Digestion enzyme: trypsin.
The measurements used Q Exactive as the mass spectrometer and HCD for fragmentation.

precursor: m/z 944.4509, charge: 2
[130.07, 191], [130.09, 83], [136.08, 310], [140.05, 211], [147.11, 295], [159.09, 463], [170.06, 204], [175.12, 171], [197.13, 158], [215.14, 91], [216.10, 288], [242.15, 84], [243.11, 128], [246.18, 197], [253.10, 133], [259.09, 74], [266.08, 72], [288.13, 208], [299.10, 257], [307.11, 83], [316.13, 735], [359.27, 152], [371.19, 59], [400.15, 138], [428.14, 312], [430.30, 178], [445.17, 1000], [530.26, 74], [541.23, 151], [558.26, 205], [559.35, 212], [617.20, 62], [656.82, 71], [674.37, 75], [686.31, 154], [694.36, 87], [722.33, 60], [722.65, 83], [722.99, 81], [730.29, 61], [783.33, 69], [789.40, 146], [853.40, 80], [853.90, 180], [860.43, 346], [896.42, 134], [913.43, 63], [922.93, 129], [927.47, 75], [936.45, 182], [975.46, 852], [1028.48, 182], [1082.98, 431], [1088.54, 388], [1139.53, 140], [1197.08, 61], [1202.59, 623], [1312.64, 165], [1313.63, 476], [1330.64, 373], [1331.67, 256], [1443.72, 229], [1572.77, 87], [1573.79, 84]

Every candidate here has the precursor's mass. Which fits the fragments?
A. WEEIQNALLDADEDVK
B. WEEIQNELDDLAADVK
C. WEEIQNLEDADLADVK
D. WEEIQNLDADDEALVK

Answer: D, WEEIQNLDADDEALVK. Number of matched b and y ions: 11 for A, 11 for B, 13 for C and 20 for D.

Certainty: high, 99%
Labelled peaks: 445.17 -> b3; 975.46 -> y9; 316.13 -> b2; 1202.59 -> y11; 1313.63 -> y12-NH3; 159.09 -> immonium W; 1088.54 -> y10; 1330.64 -> y12; 860.43 -> y8; 147.11 -> y1; 1443.72 -> y13; 559.35 -> y5; 288.13 -> a2; 558.26 -> b4; 246.18 -> y2; 1028.48 -> b8; 430.30 -> y4; 1312.64 -> y12-H2O; 686.31 -> b5; 359.27 -> y3; 789.40 -> y7; 896.42 -> b7-NH3; 243.11 -> internal QN; 1572.77 -> y14; 242.15 -> internal IQ; 130.09 -> y1-NH3; 674.37 -> y6; 530.26 -> a4; 259.09 -> internal EE; 656.82 -> y12-H2O 2+; 783.33 -> b6-NH3; 913.43 -> b7; 371.19 -> internal EIQ